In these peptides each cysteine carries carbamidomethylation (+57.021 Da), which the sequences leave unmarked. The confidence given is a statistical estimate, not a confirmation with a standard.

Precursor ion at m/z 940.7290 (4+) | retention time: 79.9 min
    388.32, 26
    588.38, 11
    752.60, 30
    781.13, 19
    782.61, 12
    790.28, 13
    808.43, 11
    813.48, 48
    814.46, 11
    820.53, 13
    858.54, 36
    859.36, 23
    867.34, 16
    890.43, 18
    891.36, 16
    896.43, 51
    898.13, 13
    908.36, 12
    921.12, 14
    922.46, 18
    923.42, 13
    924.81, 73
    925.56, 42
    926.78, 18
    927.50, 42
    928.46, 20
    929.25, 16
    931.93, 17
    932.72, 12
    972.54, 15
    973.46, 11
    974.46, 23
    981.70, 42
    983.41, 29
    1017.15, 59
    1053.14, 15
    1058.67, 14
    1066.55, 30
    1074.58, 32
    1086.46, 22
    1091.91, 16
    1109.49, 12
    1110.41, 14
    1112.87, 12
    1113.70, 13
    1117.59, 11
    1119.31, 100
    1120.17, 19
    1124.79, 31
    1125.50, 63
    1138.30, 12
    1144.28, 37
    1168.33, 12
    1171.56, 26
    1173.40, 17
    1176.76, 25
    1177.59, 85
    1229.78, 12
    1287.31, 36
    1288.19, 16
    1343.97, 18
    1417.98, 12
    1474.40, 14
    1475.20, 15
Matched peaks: y4 (388.32) | y6 (588.38) | y8 (813.48) | y9 (927.50) | y10 (1074.58) | b13++ (752.60) | b14++ (781.13) | b21++ (1173.40) | b21+++ (782.61) | b22++ (1229.78) | b23++ (1287.31) | b23+++ (858.54) | b24++ (1343.97) | b24+++ (896.43) | b26++ (1474.40) | b26+++ (983.41) | b31+++ (1144.28) | b7-NH3 (808.43) | b8-H2O (922.46) | y8 iso1 (814.46) | b8-H2O iso1 (923.42) | y9 iso1 (928.46)
Candidate: RLN[Deamidated]SKPQDLTDAYGPPSNFLEIDIFNPQTVGVGR [55%]; or RLNSKPQDLTDAYGPPSN[Deamidated]FLEIDIFNPQTVGVGR [15%]; or RLNSKPQ[Deamidated]DLTDAYGPPSNFLEIDIFNPQTVGVGR [10%]; or something unlisted [20%]
Same sequence; the site is what is uncertain.
Neutral mass: 3758.887 Da

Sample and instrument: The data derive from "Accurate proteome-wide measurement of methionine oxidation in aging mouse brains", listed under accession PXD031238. Taxonomy: Mus musculus. Protease used: trypsin. Fragmentation: CID; instrument: Orbitrap Fusion Lumos. MS2 resolution: low (0.5 m/z tolerance).